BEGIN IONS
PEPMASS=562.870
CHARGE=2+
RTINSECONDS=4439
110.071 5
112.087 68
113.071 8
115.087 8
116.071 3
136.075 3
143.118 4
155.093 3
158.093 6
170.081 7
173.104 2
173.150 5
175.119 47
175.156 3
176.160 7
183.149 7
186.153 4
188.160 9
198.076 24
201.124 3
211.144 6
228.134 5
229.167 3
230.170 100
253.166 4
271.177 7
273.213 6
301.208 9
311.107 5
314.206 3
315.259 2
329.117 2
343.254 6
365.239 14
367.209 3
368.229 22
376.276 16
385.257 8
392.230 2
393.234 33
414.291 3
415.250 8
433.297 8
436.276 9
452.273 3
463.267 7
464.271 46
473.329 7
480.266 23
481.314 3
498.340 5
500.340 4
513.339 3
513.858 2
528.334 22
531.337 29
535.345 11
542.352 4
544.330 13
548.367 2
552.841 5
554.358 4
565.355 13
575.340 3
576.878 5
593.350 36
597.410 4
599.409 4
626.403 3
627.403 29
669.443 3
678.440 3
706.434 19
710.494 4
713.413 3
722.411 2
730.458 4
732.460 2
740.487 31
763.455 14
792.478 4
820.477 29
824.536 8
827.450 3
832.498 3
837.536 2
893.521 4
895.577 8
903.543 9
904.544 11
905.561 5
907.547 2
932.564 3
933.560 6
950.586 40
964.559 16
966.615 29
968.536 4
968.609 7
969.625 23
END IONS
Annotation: y1 = 175.119; y3 = 385.257; y4 = 498.340; y5 = 597.410; y6 = 710.494; y7 = 824.536; b1 = 301.208; b2 = 415.250; b3 = 528.334; b4 = 627.403; b5 = 740.487; b6 = 837.536; y1-NH3 = 158.093; y2-NH3 = 271.177; y3-NH3 = 368.229; y4-NH3 = 481.314; a1 = 273.213; a3 = 500.340; a4 = 599.409; precursor-NH3++ = 554.358; Imm-R-NH3 = 112.087; intact tag = 230.170
Best hit: (tmt)-ANLVLPIR (99%)
Elemental formula: C49[13C]4H94N13[15N]O12; Theoretical neutral mass: 1123.7280 Da; Explained intensity: 36%; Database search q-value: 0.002; Order not shown by the fragments: none

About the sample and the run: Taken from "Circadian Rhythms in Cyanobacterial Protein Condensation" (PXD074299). Source species: Synechococcus elongatus PCC 7942 = FACHB-805. Conditions of this sample: strain: PCC 7942; time: dusk; extract: soluble supernatant fraction. The protein sample was treated with trypsin for digestion. The fragmentation method was HCD, and the measurements were made on Orbitrap Fusion Lumos.